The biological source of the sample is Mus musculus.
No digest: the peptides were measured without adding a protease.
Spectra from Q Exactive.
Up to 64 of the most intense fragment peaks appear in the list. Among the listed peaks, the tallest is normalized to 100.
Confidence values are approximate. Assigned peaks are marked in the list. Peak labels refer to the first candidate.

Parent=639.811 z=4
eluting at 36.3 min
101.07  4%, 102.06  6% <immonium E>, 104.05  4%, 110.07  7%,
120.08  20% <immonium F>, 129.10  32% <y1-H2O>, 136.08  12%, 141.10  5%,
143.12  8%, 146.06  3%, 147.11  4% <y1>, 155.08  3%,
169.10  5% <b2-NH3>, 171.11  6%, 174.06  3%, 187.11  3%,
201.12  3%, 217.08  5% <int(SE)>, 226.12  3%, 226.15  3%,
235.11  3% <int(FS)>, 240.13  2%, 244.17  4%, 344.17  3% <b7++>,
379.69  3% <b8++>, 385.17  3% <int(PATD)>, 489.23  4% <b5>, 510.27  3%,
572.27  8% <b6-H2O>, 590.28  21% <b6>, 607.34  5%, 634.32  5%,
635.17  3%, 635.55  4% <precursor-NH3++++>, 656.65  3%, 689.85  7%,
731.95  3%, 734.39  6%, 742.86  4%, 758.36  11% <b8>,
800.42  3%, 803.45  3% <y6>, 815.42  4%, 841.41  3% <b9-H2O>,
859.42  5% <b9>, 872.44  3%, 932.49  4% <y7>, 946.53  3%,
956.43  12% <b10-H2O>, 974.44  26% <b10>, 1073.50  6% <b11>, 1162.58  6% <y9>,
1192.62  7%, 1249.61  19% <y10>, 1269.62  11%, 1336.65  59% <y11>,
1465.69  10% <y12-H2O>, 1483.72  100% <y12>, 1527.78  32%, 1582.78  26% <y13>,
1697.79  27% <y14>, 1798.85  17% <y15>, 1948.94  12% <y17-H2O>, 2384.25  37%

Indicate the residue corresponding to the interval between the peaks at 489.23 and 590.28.
The match is threonine (T): gap 101.05, residue mass 101.05.

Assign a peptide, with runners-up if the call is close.
1) KGSSETPATDVFSSTEEGEKRWK | 99%

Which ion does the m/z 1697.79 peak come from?
Ion: y14. m/z: 1697.79. Corresponds to the last 14 residues (DVFSSTEEGEKRWK), charge 1+.

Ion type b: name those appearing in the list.
b5, b6, b7, b8, b9, b10 and b11.

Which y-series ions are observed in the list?
y1, y6, y7, y9, y10, y11, y12, y13, y14 and y15.